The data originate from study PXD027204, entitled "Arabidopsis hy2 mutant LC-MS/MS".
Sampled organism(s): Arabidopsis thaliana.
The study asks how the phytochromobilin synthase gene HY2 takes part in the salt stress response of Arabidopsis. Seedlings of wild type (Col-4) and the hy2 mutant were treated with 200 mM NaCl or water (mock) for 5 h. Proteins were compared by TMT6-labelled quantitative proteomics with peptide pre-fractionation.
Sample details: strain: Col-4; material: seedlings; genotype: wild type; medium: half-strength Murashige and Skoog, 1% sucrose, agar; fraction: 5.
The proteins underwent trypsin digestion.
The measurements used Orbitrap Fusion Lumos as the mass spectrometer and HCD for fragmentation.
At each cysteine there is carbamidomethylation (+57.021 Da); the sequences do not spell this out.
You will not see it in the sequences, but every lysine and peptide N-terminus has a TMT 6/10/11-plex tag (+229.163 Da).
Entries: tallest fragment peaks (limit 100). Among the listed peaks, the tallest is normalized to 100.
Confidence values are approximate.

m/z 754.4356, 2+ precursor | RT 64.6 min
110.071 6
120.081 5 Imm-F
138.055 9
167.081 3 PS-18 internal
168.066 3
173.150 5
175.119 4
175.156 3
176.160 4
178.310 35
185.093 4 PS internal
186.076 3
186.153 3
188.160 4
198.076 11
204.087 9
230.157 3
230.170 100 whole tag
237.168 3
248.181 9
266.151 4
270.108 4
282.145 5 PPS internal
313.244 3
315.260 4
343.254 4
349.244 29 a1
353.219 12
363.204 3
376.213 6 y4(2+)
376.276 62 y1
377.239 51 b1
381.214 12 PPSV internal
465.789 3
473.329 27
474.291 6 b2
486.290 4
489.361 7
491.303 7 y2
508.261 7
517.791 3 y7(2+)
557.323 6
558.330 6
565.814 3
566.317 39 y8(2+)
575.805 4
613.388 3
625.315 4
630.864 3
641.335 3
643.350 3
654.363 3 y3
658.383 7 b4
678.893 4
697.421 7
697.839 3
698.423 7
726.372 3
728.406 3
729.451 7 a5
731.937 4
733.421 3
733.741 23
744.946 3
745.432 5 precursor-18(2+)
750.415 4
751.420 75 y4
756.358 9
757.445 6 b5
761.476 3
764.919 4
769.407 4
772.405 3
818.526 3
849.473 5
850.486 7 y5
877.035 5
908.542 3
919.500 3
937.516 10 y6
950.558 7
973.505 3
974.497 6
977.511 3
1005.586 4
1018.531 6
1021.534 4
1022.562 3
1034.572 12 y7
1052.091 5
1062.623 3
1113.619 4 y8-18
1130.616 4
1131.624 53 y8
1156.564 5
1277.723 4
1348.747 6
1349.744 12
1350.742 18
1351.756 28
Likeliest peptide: FPPSVPYDK - 0.99
Mods: only the fixed ones
Share of listed intensity explained: 53%
Residues the ladder does not order: none